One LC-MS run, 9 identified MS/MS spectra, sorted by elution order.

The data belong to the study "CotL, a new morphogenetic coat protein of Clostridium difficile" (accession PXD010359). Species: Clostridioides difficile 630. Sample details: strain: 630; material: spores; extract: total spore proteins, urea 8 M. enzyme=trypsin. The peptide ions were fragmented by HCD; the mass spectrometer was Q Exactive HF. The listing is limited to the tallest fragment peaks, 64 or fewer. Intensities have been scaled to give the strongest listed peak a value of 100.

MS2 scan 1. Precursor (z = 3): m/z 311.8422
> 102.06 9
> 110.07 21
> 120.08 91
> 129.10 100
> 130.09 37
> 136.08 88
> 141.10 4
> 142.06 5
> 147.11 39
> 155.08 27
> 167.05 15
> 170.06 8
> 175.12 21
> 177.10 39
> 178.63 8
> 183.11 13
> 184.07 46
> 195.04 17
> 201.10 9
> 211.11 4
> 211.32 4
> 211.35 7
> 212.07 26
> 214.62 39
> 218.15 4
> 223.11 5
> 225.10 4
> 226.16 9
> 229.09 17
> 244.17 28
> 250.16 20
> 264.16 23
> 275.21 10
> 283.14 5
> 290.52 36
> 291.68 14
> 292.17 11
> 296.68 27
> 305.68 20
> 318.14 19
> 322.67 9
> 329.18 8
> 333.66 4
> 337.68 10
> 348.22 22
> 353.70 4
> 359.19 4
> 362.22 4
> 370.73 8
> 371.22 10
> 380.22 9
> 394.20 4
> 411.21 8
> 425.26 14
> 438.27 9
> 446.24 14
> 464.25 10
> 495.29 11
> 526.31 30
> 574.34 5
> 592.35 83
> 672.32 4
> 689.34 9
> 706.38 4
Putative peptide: INNPGYKK (almost certain)
Theoretical neutral mass: 932.5080 Da
Error: -3.4 ppm
Cleavages seen: 6 of 7
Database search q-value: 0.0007
Peak labels: {"129.10": "y1-H2O", "130.09": "y1-NH3", "136.08": "imm(Y)", "147.11": "y1", "211.11": "b2-NH3", "275.21": "y2", "296.68": "y5^2", "318.14": "internal PGY", "353.70": "y6^2", "438.27": "y3", "446.24": "internal PGYK", "495.29": "y4", "592.35": "y5"}

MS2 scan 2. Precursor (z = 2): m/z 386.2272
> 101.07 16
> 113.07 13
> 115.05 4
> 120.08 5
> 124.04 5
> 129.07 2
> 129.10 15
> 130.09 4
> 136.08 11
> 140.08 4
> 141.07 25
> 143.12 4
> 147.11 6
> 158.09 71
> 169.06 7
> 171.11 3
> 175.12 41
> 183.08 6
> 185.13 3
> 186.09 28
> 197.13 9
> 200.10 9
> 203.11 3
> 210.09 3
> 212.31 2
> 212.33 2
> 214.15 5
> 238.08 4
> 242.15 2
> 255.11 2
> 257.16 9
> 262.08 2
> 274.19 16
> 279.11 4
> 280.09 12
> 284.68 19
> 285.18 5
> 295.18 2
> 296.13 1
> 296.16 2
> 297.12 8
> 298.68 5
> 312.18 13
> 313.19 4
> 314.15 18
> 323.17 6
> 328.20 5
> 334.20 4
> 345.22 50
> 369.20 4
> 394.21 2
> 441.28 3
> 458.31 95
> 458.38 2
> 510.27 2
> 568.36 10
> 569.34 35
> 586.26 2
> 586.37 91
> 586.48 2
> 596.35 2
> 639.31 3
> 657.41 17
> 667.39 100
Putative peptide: NAQLAVR (almost certain)
Theoretical neutral mass: 770.4399 Da
Error: -0.1 ppm
Cleavages seen: 6 of 6
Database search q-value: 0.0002
Peak labels: {"101.07": "imm(Q)", "143.12": "internal AV-CO", "158.09": "a2", "169.06": "b2-NH3", "171.11": "internal AV", "175.12": "y1", "185.13": "internal LA", "186.09": "b2", "200.10": "internal AQ", "214.15": "internal QL-CO", "242.15": "internal QL", "257.16": "y2-NH3", "274.19": "y2", "285.18": "y5-NH3^2", "297.12": "b3-NH3", "313.19": "internal AQL", "314.15": "b3", "328.20": "y3-NH3", "345.22": "y3", "441.28": "y4-NH3", "458.31": "y4", "569.34": "y5-NH3", "586.37": "y5", "657.41": "y6"}

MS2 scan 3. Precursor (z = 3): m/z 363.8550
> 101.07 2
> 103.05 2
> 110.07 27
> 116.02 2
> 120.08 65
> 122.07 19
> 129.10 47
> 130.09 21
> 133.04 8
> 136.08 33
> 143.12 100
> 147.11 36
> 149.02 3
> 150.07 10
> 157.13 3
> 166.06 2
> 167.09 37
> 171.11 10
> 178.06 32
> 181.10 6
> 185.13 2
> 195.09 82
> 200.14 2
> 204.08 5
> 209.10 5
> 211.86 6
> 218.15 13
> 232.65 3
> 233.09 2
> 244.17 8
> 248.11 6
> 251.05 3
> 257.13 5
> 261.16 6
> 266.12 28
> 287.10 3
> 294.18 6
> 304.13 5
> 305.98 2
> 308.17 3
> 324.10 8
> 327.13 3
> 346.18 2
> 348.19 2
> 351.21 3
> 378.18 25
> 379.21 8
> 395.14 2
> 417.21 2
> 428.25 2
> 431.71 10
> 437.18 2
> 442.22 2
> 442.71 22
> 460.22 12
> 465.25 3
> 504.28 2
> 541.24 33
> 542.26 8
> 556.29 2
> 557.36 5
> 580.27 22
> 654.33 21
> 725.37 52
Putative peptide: GLGHAIYC(+57.02)AK (almost certain)
Theoretical neutral mass: 1088.5437 Da
Error: -0.5 ppm
Cleavages seen: 8 of 9
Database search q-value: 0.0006
Peak labels: {"110.07": "imm(H)", "129.10": "y1-H2O", "130.09": "y1-NH3", "133.04": "imm(C(cam))", "136.08": "imm(Y)", "143.12": "a2", "147.11": "y1", "157.13": "internal AI-CO", "167.09": "internal GH-CO", "171.11": "b2", "185.13": "internal AI", "195.09": "internal GH", "200.14": "a3", "209.10": "internal HA", "218.15": "y2", "266.12": "internal GHA", "308.17": "internal LGH", "324.10": "internal YC(+57.02)", "348.19": "internal AIY", "378.18": "y3", "379.21": "internal LGHA", "395.14": "internal YC(+57.02)A", "431.71": "y7^2", "460.22": "y8^2", "541.24": "y4", "654.33": "y5", "725.37": "y6"}

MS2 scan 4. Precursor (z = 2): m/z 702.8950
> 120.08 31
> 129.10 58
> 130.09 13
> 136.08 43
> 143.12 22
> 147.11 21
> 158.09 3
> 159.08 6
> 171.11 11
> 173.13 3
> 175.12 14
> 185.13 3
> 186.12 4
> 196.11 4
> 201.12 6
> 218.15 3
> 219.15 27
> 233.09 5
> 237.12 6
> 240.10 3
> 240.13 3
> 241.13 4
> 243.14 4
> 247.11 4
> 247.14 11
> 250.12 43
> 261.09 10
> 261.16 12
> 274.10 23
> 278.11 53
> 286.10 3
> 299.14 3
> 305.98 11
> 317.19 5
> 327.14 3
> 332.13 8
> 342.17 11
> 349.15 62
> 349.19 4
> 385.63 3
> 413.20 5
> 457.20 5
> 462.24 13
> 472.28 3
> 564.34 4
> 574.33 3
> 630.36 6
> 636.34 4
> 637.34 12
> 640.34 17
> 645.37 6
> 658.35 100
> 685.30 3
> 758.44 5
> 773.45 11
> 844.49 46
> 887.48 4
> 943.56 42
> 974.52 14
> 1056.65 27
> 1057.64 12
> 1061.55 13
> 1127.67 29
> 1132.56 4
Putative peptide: NYALVAQQELKK (almost certain)
Theoretical neutral mass: 1403.7773 Da
Error: -1.3 ppm
Cleavages seen: 6 of 11
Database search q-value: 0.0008
Peak labels: {"129.10": "y1-H2O", "130.09": "y1-NH3", "136.08": "imm(Y)", "143.12": "internal VA-CO", "147.11": "y1", "171.11": "internal VA", "185.13": "internal AL", "243.14": "internal EL", "250.12": "a2", "261.09": "b2-NH3", "278.11": "b2", "332.13": "b3-NH3", "349.15": "b3", "457.20": "internal AQQE", "462.24": "b4", "472.28": "y8^2", "564.34": "y10^2", "773.45": "y6", "844.49": "y7", "943.56": "y8", "1056.65": "y9", "1127.67": "y10"}

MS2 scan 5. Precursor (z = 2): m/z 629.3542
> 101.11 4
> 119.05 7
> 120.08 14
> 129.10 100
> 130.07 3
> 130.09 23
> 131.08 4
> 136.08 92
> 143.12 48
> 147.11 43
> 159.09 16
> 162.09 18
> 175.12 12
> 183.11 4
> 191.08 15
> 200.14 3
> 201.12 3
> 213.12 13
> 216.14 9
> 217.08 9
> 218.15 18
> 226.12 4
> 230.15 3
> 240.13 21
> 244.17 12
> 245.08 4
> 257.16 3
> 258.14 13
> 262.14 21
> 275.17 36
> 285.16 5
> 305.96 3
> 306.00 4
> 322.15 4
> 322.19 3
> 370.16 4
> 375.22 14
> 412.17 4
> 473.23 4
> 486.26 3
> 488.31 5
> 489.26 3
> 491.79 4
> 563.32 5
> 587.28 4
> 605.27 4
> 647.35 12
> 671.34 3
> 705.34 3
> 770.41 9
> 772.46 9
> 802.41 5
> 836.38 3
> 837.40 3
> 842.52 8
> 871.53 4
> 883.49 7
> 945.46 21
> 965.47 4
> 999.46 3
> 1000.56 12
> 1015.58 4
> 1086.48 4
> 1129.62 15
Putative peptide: KEEVANVILDK (almost certain)
Theoretical neutral mass: 1256.6976 Da
Error: -3.0 ppm
Cleavages seen: 9 of 10
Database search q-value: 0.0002
Peak labels: {"101.11": "a1", "129.10": "y1-H2O", "130.09": "y1-NH3", "147.11": "y1", "230.15": "a2", "240.13": "b2-H2O", "258.14": "b2", "262.14": "y2", "285.16": "internal VAN", "370.16": "b3-NH3", "375.22": "y3", "486.26": "b4", "488.31": "y4", "671.34": "b6", "770.41": "b7", "772.46": "y7", "871.53": "y8", "883.49": "b8", "1000.56": "y9", "1129.62": "y10"}

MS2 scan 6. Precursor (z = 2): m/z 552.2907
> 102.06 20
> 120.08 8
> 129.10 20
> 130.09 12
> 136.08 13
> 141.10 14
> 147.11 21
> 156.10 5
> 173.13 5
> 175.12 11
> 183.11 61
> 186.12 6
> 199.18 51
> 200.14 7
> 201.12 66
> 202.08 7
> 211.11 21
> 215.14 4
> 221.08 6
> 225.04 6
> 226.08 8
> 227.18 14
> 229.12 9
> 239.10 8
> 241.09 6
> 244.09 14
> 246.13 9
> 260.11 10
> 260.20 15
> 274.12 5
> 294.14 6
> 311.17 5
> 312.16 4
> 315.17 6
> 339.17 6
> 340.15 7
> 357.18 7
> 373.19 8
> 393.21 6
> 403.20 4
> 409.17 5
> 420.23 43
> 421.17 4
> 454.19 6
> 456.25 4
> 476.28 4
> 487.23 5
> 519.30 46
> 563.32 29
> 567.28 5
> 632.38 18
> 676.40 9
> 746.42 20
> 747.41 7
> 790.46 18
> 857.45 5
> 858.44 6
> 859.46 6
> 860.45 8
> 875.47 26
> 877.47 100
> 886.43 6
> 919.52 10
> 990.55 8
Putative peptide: EVENIVC(+57.02)IK (almost certain)
Theoretical neutral mass: 1102.5692 Da
Error: -2.2 ppm
Cleavages seen: 7 of 8
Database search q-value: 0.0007
Peak labels: {"102.06": "a1", "129.10": "y1-H2O", "130.09": "y1-NH3", "147.11": "y1", "201.12": "a2", "211.11": "b2-H2O", "229.12": "b2", "260.20": "y2", "339.17": "internal ENI-H2O", "340.15": "b3-H2O", "357.18": "internal ENI", "373.19": "internal IVC(+57.02)", "403.20": "y3-NH3", "420.23": "y3", "454.19": "b4-H2O", "456.25": "internal VENI", "487.23": "internal NIVC(+57.02)", "519.30": "y4", "567.28": "b5-H2O", "632.38": "y5", "746.42": "y6", "857.45": "y7-H2O", "858.44": "y7-NH3", "875.47": "y7"}
Likely interfering peptide: IISNISLSTR [z=2] - y1 175.12, b2 227.18, y4 476.28, y5 563.32, y6 676.40, y8 877.47

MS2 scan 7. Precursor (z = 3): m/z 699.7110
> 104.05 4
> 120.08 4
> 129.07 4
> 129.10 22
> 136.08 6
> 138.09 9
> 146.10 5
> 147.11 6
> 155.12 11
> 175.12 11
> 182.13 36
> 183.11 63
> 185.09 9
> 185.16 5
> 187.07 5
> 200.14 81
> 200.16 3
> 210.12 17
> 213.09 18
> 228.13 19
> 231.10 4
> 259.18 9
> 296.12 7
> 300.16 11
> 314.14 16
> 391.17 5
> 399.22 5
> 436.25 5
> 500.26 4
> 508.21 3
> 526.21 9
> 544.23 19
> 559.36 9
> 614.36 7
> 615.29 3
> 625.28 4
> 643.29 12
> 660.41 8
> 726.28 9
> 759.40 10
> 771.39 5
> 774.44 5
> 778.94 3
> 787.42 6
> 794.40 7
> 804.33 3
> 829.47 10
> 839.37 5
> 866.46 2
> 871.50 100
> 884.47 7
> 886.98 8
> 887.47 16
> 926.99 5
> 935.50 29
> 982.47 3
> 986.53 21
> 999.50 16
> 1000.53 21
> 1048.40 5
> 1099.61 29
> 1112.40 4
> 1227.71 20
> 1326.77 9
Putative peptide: QVPDTTEVKLDPNTGTLIR (almost certain)
Theoretical neutral mass: 2096.1113 Da
Error: -0.1 ppm
Cleavages seen: 13 of 18
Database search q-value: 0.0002
Peak labels: {"175.12": "y1", "185.09": "internal PD-CO", "200.14": "a2", "210.12": "b2-H2O", "213.09": "internal PD", "228.13": "b2", "231.10": "internal TE", "296.12": "internal PDT-H2O", "314.14": "internal PDT", "436.25": "y8^2", "544.23": "internal PDTTE", "559.36": "y5", "614.36": "y11^2", "625.28": "b6-NH3", "643.29": "internal PDTTEV", "660.41": "y6", "774.44": "y7", "778.94": "y14^2", "829.47": "y15^2", "871.50": "y8", "886.98": "y16^2", "926.99": "y17-NH3^2", "935.50": "y17^2", "986.53": "y9", "1099.61": "y10", "1227.71": "y11", "1326.77": "y12"}

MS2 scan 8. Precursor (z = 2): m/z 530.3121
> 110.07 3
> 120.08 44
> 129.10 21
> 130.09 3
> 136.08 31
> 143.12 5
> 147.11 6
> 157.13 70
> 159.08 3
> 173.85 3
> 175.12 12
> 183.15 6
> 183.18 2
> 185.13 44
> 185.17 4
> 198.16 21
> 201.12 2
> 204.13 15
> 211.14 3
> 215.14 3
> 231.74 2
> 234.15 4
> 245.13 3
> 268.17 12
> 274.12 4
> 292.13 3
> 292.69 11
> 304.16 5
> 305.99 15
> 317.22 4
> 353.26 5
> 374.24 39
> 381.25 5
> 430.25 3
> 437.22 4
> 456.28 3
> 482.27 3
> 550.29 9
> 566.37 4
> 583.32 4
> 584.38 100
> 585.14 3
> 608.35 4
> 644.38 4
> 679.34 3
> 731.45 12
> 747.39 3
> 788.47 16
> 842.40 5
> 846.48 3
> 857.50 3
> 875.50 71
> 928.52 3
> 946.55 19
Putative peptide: LASGFPIGLGK (almost certain)
Theoretical neutral mass: 1058.6124 Da
Error: -2.6 ppm
Cleavages seen: 8 of 10
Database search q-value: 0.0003
Peak labels: {"120.08": "imm(F)", "129.10": "y1-H2O", "130.09": "y1-NH3", "147.11": "y1", "157.13": "a2", "159.08": "internal AS", "183.15": "internal PI-CO", "185.13": "b2", "204.13": "y2", "211.14": "internal PI", "245.13": "internal FP", "268.17": "internal PIG", "274.12": "internal SGF-H2O", "292.13": "internal SGF", "292.69": "y6^2", "317.22": "y3", "374.24": "y4", "381.25": "internal PIGL", "584.38": "y6", "731.45": "y7", "788.47": "y8", "857.50": "y9-H2O", "875.50": "y9", "928.52": "y10-H2O"}

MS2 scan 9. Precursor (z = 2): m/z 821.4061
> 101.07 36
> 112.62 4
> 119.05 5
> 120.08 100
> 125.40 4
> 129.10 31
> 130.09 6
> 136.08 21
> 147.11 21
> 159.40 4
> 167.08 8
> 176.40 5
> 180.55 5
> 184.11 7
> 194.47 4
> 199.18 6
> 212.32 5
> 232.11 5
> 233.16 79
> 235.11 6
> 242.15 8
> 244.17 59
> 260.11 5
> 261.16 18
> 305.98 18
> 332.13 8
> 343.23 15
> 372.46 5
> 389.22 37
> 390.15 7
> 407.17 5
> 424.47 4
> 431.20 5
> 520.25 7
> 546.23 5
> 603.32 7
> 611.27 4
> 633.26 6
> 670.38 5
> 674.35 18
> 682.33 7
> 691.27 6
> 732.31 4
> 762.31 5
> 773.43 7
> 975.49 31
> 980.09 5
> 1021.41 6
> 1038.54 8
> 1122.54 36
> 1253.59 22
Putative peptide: FIQMFSDVAMEVPK (almost certain)
Theoretical neutral mass: 1640.7942 Da
Error: +2.1 ppm
Cleavages seen: 10 of 13
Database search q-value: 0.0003
Peak labels: {"101.07": "imm(Q)", "120.08": "imm(F)", "129.10": "y1-H2O", "130.09": "y1-NH3", "147.11": "y1", "232.11": "internal QM-CO", "233.16": "a2", "235.11": "internal FS", "242.15": "internal IQ", "244.17": "y2", "260.11": "internal QM", "261.16": "b2", "332.13": "internal AME", "343.23": "y3", "389.22": "b3", "407.17": "internal QMF", "520.25": "b4", "603.32": "y5", "674.35": "y6", "682.33": "y12-H2O^2", "773.43": "y7", "975.49": "y9", "1122.54": "y10", "1253.59": "y11"}